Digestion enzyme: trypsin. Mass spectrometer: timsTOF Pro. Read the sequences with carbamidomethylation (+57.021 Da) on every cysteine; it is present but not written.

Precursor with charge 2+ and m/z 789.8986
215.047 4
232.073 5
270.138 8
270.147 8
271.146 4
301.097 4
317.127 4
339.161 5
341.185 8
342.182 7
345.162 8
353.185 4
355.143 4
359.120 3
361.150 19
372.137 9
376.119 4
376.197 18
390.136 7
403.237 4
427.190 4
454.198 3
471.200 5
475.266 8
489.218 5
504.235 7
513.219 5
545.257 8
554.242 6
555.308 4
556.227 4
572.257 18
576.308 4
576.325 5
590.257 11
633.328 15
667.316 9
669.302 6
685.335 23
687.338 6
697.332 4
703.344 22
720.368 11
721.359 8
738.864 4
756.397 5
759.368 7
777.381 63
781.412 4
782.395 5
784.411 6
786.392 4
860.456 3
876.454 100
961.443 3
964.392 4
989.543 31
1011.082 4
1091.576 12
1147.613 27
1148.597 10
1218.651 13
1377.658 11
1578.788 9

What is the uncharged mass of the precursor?
First m/z − 1.00728, then × 2: 1577.783 Da.

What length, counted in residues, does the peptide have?
It contains 16 residues.

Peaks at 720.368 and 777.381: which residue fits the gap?
That is a gap of 57.013, so it matches glycine (G) (residue mass 57.021).

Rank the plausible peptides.
SLCAGTIVGSGTVSNR
ID confidence: 0.99

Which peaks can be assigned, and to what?
* 376.197 = y3
* 475.266 = y4
* 576.308 = y5
* 633.328 = y6
* 720.368 = y7
* 777.381 = y8
* 876.454 = y9
* 989.543 = y10
* 1147.613 = y12
* 1218.651 = y13
* 361.150 = b3
* 489.218 = b5
* 590.257 = b6
* 703.344 = b7
* 759.368 = y8-H2O
* 471.200 = b5-H2O
* 572.257 = b6-H2O
* 685.335 = b7-H2O
* 784.411 = b8-H2O
* 1578.788 = prec
* 345.162 = LCA internal

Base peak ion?
m/z 876.454: y9, the last 9 residues (VGSGTVSNR), charge 1+.

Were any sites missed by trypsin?
No missed sites.

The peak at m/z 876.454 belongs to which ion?
m/z 876.454 is y9: the last 9 residues (VGSGTVSNR), charge 1+.